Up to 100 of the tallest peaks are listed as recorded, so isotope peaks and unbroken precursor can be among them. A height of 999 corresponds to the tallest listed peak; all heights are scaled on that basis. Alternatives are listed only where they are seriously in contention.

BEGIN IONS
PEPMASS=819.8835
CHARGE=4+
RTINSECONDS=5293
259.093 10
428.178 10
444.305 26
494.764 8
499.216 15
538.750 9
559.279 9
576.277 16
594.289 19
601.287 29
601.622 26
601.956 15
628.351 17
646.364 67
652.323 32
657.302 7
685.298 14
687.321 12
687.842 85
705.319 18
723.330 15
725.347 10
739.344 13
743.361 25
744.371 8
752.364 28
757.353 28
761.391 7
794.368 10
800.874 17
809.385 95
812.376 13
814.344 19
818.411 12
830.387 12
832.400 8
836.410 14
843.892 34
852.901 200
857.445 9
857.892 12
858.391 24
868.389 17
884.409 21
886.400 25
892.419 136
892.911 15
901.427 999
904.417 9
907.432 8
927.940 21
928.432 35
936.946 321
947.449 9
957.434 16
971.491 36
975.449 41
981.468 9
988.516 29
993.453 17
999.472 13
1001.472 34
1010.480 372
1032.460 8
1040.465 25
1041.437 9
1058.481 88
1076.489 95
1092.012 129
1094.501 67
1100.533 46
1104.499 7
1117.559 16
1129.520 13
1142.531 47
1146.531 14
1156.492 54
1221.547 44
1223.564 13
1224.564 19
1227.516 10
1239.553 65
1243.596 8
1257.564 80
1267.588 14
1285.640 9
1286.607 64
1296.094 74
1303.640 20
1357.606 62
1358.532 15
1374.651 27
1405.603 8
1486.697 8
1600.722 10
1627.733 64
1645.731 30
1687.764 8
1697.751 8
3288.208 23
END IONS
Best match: EEIEGKGSYTYFAPSNEAWENLDSDIRR (99%)
Calculated mass: 3275.5007 Da | Precursor error: +1.3 ppm | Bond coverage: 19 of 27 | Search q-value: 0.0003 | Protein: Periostin (Postn, Q62009) | Position in protein: 126-153 | Species: Mus musculus | Precursor neutral mass: 3275.505 Da | Stretches of unproven order: I3-K6, N21-L22, S24-D25, I26-R28
Annotated peaks:
444.305	y3
646.364	y5
761.391	y6
988.516	y8
494.764	y8²⁺
1117.559	y9
559.279	y9²⁺
1303.640	y10
652.323	y10²⁺
687.842	y11²⁺
752.364	y12²⁺
809.385	y13²⁺
852.901	y14²⁺
901.427	y15²⁺
601.287	y15³⁺
936.946	y16²⁺
1010.480	y17²⁺
1092.012	y18²⁺
1142.531	y19²⁺
1267.588	y21²⁺
1296.094	y22²⁺
259.093	b2
743.361	b7
830.387	b8
993.453	b9
1094.501	b10
1257.564	b11
628.351	y5-H2O
857.445	y7-NH3
971.491	y8-NH3
1100.533	y9-NH3
1285.640	y10-H2O
1286.607	y10-NH3
1486.697	y12-NH3
1600.722	y13-NH3
800.874	y13-NH3²⁺
1687.764	y14-NH3
843.892	y14-H2O²⁺
892.419	y15-H2O²⁺
927.940	y16-H2O²⁺
928.432	y16-NH3²⁺
1001.472	y17-H2O²⁺
725.347	b7-H2O
812.376	b8-H2O
975.449	b9-H2O
1076.489	b10-H2O
538.750	b10-H2O²⁺
1239.553	b11-H2O
428.178	YTY internal
499.216	PSNEA internal
685.298	PSNEAW internal
601.622	y15³⁺ iso1
601.956	y15³⁺ iso2
744.371	b7 iso1

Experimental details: The specimen is from Mus musculus. The sample: strain: CBB6F1; material: mandible (dentary); genotype: wild type; treatment: post-mortem at 21 °C; time: 24 h post-mortem. The proteins were cleaved with trypsin. The mass spectrometer was Q Exactive.